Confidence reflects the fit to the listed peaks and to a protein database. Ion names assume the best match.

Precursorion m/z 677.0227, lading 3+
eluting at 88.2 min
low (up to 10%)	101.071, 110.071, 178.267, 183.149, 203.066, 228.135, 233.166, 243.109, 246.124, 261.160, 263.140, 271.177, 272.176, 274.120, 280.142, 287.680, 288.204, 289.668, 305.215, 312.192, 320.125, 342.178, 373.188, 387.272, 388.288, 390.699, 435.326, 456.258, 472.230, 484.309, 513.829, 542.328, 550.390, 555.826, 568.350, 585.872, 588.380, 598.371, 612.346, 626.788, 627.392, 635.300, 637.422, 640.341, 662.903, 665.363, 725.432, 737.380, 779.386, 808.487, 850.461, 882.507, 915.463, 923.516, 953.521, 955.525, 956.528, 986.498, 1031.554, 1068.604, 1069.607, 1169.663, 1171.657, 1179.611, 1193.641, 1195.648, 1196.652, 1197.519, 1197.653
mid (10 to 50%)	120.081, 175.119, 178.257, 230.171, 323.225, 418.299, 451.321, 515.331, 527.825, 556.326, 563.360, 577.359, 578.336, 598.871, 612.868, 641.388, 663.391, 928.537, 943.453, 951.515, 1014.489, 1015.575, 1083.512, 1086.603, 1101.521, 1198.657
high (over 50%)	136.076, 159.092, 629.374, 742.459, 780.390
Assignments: 136.076: Imm-Y; 159.092: Imm-W; 175.119: y1; 203.066: int(SD); 228.135: int(IN); 243.109: int(NGA); 246.124: int(SW-CO); 271.177: y2-NH3; 274.120: int(SW); 288.204: y2; 305.215: intact tag; 342.178: int(NGAV); 387.272: y3; 418.299: b1; 456.258: y8-NH3++; 515.331: y5; 578.336: b2; 612.346: y6-NH3; 629.374: y6; 665.363: b3; 725.432: y7-NH3; 742.459: y7; 780.390: b4; 915.463: a5; 928.537: y8; 943.453: b5; 986.498: a6; 1014.489: b6; 1015.575: y9; 1068.604: y10-H2O; 1083.512: b7-H2O; 1086.603: y10; 1101.521: b7
Call: (+304.21)-LC(+57.02)SDYASWINGAVIR
Match confidence: confident
Could also be: none in contention
PTMs: a TMTpro tag on the N-terminus and carbamidomethylation on C2 | Elemental formula: C84[13C]7H142N22[15N]2O26S | Matched intensity: 54% | Bond coverage: 13 of 14 | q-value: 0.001 | Species: Mus musculus | Measured neutral mass: 2028.046 Da | Specificity: one end was not made by the enzyme | Residues the ladder does not order: G11-A12

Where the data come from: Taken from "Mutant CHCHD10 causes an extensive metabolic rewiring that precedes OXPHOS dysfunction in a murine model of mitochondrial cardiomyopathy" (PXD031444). The sample under study is from Mus musculus. Sample details: material: heart. The enzyme used for digestion was trypsin. Note that the data were acquired on Orbitrap Fusion Lumos with HCD fragmentation.